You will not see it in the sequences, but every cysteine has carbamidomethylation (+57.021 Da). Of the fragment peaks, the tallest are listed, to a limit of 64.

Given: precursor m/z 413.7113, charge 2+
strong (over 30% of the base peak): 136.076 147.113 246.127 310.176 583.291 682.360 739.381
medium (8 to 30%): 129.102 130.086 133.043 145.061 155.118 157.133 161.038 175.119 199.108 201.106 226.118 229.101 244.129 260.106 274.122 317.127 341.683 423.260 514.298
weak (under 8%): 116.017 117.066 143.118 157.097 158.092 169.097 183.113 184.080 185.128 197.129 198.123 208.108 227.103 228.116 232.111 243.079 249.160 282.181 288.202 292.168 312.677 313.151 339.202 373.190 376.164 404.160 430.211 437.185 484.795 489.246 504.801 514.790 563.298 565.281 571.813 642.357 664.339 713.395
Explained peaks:
y4: 583.291
internal-CI-CO: 246.127
y2: 310.176
y6: 739.381
immonium Y: 136.076
y5: 682.360
y1: 147.113
immonium C(cam): 133.043
y1-H2O: 129.102
internal-CI: 274.122
b2: 145.061
y3: 423.260
y1-NH3: 130.086
internal-VC: 260.106
b3-H2O: 226.118
internal-GVC: 317.127
y5++: 341.683
b3: 244.129
b4: 404.160
y2-H2O: 292.168
a2: 117.066
internal-GV: 157.097
internal-VCI: 373.190
internal-CIY: 437.185
internal-VC-CO: 232.111
internal-GVCI: 430.211
y4-H2O: 565.281
a4: 376.164
Proposed peptide: SGVCIYK 99%
PTMs: only the fixed ones; Precursor mass error: +3.1 ppm; Explained intensity: 75%; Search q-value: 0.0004; Precursor neutral mass: 825.408 Da

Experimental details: This one is from Mytilus galloprovincialis. Sample conditions: material: digestive gland. enzyme=trypsin. Acquired on LTQ Orbitrap Velos.